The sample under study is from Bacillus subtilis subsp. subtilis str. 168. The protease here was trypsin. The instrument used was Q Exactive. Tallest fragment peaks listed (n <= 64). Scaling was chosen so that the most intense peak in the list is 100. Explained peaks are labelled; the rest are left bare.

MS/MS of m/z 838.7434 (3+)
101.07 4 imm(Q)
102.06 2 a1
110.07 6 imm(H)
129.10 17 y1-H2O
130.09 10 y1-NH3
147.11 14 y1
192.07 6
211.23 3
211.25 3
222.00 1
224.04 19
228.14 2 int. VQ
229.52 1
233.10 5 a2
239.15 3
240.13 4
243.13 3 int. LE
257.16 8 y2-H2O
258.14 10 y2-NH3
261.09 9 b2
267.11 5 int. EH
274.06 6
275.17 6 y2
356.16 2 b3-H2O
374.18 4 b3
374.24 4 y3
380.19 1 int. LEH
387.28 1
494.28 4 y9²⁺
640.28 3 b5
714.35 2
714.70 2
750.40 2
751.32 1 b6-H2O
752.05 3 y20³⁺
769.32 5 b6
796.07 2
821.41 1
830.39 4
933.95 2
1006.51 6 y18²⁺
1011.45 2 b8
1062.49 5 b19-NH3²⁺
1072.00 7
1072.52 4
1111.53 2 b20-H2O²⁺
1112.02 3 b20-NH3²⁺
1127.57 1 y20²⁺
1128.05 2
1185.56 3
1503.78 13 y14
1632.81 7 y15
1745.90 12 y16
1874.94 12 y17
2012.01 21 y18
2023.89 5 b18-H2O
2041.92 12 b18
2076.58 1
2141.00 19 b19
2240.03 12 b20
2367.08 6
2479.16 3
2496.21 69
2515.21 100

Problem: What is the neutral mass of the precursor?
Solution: A neutral mass of 2513.208 Da follows from (m/z − 1.00728) × 3.

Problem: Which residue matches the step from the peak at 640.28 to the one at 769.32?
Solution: The match is glutamate (E): gap 129.04, residue mass 129.04.

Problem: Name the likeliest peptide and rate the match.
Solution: EMLEHELEASQTEGTRAEVVQK
Reliability: firm